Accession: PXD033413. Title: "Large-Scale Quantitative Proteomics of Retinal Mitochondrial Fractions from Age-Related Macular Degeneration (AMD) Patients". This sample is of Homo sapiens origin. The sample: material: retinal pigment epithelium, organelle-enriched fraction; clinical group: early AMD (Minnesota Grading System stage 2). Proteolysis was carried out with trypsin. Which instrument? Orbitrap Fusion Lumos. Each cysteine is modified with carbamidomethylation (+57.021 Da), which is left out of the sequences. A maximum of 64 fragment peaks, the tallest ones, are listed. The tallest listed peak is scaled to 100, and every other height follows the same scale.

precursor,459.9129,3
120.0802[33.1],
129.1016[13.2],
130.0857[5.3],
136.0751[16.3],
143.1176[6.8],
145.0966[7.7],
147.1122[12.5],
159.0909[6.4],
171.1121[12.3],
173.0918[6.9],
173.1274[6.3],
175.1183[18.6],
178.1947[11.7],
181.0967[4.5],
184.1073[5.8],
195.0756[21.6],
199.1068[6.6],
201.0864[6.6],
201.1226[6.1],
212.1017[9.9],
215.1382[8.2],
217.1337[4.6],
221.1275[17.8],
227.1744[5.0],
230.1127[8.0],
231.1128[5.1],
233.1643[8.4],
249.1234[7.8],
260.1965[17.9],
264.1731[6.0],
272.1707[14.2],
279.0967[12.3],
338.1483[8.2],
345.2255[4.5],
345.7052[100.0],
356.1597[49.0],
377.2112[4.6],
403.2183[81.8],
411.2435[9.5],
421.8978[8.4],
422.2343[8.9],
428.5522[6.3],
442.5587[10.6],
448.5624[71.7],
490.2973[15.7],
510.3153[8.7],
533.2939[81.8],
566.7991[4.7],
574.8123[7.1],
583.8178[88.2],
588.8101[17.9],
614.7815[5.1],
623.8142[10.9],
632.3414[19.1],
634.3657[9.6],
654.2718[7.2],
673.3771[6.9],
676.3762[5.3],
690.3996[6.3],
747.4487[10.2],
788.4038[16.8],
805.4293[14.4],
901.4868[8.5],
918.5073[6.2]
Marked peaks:
mz,ion
120.0802,imm(F)
136.0751,imm(Y)
171.1121,internal PT-CO
175.1183,y1
181.0967,internal PT-H2O
184.1073,a2
195.0756,b2-NH3
199.1068,internal PT
212.1017,b2
221.1275,internal TF-CO
231.1128,internal TF-H2O
249.1234,internal TF
264.1731,y4++
272.1707,y2
279.0967,internal DY
345.7052,y5++
403.2183,y6++
411.2435,y3-NH3
421.8978,y10+++
422.2343,y10+++ 13C
510.3153,y4-NH3
533.2939,y8++
574.8123,y9-H2O++
583.8178,y9++
632.3414,y10++
673.3771,y5-NH3
690.3996,y5
788.4038,y6-NH3
805.4293,y6
901.4868,y7-NH3
918.5073,y7
Best match: NPTFLDYVRPR (99%)
Modifications: none
Formula: C63H96N18O17
Error: -2.3 ppm
Matched intensity: 63%
Observed mass: 1376.717 Da
Residues whose order the peaks leave open: V8-R9